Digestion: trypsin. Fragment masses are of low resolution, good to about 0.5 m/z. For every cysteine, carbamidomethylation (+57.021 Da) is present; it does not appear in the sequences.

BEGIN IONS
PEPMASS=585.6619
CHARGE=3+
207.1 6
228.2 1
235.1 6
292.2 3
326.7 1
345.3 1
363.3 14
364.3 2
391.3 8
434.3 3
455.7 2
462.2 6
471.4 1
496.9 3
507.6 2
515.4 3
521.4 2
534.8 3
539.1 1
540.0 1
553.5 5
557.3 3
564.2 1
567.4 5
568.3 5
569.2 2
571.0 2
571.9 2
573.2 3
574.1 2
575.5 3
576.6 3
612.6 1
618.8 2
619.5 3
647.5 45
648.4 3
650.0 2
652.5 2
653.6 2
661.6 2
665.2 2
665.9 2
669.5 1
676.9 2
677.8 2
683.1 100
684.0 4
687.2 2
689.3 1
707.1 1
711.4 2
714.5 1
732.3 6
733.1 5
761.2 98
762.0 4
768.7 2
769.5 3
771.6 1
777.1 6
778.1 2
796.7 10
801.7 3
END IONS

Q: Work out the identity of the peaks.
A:
683.1: y13^2
761.2: y15^2
647.5: y12^2
363.3: a4
796.7: y16^2
391.3: b4
462.2: b5
235.1: b2
207.1: a2
553.5: y10^2
292.2: b3
496.9: y9^2
515.4: y5

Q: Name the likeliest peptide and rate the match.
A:
1) YAGVAGMINILHGLGLR | 99%

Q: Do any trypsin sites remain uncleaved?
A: None present.